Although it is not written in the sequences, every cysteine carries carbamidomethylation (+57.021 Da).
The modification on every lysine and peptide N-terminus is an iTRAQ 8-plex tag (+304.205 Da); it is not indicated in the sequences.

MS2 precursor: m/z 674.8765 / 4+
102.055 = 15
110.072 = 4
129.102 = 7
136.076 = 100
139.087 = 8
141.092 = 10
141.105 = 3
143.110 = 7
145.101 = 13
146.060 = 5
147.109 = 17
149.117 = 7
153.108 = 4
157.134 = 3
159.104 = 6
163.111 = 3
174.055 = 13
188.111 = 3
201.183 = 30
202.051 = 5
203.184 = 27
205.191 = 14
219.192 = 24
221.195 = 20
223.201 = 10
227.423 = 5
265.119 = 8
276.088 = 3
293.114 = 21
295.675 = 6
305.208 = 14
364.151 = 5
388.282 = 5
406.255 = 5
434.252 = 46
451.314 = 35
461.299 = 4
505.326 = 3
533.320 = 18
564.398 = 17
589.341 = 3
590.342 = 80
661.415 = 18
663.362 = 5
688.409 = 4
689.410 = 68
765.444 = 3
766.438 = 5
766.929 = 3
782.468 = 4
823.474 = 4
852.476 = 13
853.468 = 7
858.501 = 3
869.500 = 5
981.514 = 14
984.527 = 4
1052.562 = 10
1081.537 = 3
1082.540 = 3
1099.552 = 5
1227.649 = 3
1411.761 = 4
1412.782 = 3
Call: EVGVYEALKDDSW(+31.99)LK (confidence 0.90)
Formula: C101[13C]21H194N27[15N]3O37; Calculated mass: 2695.4837 Da; Precursor mass error: -2.5 ppm; Order not fixed by the main ion series: none
Identified fragments: 102.055 is imm. E, 136.076 is imm. Y, 265.119 is int. YE-CO, 293.114 is int. YE, 305.208 is intact tag, 364.151 is int. YEA, 406.255 is a(1), 434.252 is b(1), 451.314 is y(1), 505.326 is a(2), 533.320 is b(2), 564.398 is y(2), 590.342 is b(3), 661.415 is a(4), 663.362 is int. KDD, 689.410 is b(4), 765.444 is y(3)-NH3, 766.438 is y(7)++, 782.468 is y(3), 852.476 is b(5), 869.500 is y(4), 981.514 is b(6), 984.527 is y(5), 1052.562 is b(7), 1081.537 is y(6)-H2O, 1082.540 is y(6)-H2O 13C, 1099.552 is y(6)

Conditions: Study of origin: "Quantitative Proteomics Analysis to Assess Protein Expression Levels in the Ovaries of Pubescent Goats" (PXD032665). The sample originates from Capra hircus. The sample: strain: Anhui white goat; material: ovary; itraq mix: prepubertal and pubertal ovaries. Proteins were subjected to digestion with trypsin. Acquisition was done on Q Exactive HF.